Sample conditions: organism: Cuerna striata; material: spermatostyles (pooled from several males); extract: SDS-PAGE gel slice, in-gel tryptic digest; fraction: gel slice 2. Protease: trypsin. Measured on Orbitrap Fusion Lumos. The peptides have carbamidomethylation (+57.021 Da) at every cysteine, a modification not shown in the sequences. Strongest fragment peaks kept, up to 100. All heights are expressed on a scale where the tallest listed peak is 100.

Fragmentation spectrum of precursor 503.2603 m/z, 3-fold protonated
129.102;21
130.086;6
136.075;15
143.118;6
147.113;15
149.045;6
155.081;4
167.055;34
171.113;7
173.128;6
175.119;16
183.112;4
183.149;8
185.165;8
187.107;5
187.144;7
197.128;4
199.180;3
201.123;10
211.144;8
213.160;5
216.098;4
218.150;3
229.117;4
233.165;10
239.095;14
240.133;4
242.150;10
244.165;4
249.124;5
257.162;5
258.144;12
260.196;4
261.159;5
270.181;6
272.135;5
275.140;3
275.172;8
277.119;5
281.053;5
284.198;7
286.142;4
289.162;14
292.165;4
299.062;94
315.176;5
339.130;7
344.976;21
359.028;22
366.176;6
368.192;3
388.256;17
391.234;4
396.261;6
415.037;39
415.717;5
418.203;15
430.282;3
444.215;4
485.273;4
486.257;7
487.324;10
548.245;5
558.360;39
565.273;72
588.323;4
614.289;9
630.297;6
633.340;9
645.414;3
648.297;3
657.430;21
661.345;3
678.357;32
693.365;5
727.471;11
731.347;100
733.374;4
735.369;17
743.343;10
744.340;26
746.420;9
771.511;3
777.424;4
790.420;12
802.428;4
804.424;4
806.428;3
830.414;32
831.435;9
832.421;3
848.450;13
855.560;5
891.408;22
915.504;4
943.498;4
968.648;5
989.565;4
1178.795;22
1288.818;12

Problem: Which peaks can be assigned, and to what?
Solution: 175.119 = y1 +R | 289.162 = y2 +N | 418.203 = y3 +E | 565.273 = y4 +F | 678.357 = y5 +I | 777.424 = y6 +V | 315.176 = b3 +TGR | 731.347 = b7 | 366.176 = b7^2+ | 830.414 = b8 +V | 943.498 = b9 +I | 272.135 = y2-NH3 | 548.245 = y4-NH3 | 915.504 = a9

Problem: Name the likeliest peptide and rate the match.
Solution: TGRPGFDVIFENR [confident]
Looks chimeric with: YKVESQLVAVLQK/3 at m/z 502.30, with 147.113 = y1 | 275.172 = y2 | 292.165 = b2 | 388.256 = y3 | 391.234 = b3 | 487.324 = y4 | 558.360 = y5 | 657.430 = y6 | 735.369 = b6 | 848.450 = b7